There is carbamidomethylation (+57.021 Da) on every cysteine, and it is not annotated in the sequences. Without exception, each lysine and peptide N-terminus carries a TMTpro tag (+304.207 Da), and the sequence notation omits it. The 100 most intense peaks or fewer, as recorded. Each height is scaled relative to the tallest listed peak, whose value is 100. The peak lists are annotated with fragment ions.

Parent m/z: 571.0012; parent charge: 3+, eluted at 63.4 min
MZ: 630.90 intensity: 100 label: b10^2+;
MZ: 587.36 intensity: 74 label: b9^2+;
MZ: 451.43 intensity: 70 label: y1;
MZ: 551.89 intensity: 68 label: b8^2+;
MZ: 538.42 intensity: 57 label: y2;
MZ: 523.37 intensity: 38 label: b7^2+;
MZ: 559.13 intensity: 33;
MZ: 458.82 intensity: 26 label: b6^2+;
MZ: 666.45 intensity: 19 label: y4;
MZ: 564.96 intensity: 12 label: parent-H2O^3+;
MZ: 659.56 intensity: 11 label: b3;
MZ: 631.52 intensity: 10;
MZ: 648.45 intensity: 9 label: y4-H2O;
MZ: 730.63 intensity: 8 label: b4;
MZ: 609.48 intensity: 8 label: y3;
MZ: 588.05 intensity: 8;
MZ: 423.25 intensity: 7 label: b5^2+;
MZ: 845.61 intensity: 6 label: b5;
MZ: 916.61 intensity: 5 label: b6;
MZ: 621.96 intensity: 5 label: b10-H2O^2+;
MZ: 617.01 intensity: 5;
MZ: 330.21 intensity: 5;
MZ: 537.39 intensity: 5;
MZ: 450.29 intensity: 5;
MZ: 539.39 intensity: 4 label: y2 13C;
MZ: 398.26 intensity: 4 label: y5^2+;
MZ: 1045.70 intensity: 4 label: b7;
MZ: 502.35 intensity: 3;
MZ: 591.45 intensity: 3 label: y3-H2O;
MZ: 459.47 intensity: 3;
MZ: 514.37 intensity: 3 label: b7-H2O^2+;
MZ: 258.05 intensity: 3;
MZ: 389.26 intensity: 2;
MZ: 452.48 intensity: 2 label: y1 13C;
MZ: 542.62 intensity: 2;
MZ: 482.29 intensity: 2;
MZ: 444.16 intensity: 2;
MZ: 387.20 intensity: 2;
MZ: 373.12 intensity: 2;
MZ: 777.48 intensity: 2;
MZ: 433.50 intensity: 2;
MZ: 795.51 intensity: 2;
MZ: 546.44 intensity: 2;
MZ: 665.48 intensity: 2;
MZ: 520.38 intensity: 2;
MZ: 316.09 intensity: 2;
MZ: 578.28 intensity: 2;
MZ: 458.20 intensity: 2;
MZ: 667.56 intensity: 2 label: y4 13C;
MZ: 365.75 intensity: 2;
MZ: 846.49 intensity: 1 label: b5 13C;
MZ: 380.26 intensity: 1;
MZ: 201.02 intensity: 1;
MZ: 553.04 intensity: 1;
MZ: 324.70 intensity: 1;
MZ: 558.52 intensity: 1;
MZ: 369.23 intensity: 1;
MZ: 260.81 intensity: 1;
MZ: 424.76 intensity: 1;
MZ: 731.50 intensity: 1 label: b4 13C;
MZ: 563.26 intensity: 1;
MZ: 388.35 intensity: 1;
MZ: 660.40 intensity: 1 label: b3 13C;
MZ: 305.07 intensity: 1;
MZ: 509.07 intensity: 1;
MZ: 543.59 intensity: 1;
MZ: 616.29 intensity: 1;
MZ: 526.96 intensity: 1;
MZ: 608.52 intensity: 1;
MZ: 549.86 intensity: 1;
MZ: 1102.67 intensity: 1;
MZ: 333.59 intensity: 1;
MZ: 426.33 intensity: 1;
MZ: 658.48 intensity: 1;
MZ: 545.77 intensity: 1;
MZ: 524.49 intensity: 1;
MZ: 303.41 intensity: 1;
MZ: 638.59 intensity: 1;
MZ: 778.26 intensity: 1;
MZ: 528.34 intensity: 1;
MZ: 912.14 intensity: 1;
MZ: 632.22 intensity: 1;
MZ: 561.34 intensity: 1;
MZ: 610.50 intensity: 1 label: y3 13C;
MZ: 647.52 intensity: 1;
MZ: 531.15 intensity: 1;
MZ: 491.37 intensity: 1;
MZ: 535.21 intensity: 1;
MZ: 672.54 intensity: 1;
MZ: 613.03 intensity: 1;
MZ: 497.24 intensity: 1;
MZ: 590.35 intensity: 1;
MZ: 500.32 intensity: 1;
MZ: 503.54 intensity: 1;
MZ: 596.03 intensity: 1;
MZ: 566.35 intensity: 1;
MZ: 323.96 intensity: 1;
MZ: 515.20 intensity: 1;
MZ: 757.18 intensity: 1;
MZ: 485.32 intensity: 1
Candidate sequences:
- QLIADAEGASK (0.99)
Mods: only the fixed ones | Precursor mass error: +0.5 ppm | Matched intensity: 79% | Precursor neutral mass: 1709.982 Da | Stretches of unproven order: Q1-I3

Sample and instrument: Sample: Streptomyces venezuelae. Conditions of this sample: strain: NRRL B-65442; material: mycelium from agar colonies; time: 5 days; mixed channels: wild type and mtrA deletion, each on MYM agar and R2YE agar; genome: NZ_CP018074.1. Digest: trypsin. Spectra were acquired by CID fragmentation; the instrument was Orbitrap Eclipse. Fragments were measured at unit resolution, so match them within 0.5 m/z.